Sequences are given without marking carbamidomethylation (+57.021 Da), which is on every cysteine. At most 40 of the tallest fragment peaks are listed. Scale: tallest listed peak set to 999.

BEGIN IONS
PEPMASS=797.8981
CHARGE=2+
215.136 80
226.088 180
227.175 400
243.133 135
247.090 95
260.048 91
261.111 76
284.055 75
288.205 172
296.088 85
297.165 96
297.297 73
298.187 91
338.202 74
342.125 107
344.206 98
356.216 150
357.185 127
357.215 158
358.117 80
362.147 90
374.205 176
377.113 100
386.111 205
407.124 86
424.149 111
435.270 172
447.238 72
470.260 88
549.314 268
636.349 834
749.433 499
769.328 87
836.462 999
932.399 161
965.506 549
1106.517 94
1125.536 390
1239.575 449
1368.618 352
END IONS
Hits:
1. LIENCESLSNFIR (0.99)
Formula: C68H111N19O23S
Share of listed intensity explained: 68%
Bond coverage: 10 of 12
Organism: Saccharomyces cerevisiae
Precursor neutral mass: 1593.782 Da
Explained peaks: 288.205 = y2, 435.270 = y3, 549.314 = y4, 636.349 = y5, 749.433 = y6, 836.462 = y7, 965.506 = y8, 1125.536 = y9, 1239.575 = y10, 1368.618 = y11, 227.175 = b2, 356.216 = b3, 470.260 = b4, 338.202 = b3-18, 243.133 = IE internal, 377.113 = CES internal

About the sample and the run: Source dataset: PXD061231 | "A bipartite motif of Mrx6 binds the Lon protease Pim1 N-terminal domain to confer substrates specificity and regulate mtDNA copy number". Material from Saccharomyces cerevisiae was analysed. Sample conditions: material: mitochondria. Proteolytic enzyme: trypsin. These spectra were measured on impact II. Fragment peaks have been charge-reduced to 1+ wherever their charge could be determined.